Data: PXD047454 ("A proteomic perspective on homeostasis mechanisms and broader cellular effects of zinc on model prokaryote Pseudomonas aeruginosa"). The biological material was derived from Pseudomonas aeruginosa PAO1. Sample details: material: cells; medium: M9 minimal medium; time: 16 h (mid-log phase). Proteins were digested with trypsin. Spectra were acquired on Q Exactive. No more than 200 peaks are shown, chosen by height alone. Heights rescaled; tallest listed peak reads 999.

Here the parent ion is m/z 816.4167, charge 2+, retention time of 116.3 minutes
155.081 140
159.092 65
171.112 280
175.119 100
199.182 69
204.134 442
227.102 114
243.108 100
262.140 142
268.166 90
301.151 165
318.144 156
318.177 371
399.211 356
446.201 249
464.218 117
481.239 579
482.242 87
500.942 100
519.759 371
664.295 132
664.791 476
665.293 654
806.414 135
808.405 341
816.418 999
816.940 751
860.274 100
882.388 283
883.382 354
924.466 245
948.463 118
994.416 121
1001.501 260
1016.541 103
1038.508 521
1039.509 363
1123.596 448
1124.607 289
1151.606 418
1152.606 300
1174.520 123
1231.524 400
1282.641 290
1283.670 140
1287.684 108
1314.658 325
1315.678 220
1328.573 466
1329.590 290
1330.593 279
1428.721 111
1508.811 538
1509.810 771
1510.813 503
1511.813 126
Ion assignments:
204.13  y2 +GK
318.18  y3 +N
481.24  y4 +Y
243.11  b2 +NQ
399.21  b3 +R
924.47  b7
1038.51  b8 +N
519.76  b8^2+
1151.61  b9 +I
1314.66  b10 +Y
1428.72  b11 +N
301.15  y3-NH3
464.22  y4-NH3
1123.60  a9
816.42  precursor^2+
159.09  immonium W
482.24  y4 M+1
1039.51  b8 M+1
1124.61  a9 M+1
1152.61  b9 M+1
ID: NQRPELWNIYNGK
Estimated probability: 0.99
Modifications: none
Share of listed intensity explained: 41%
Cleavages seen: 7 of 12
Source protein: Sulfate adenylyltransferase subunit 2 (cysD, O50273)
Taxon: Pseudomonas aeruginosa
Observed mass: 1630.819 Da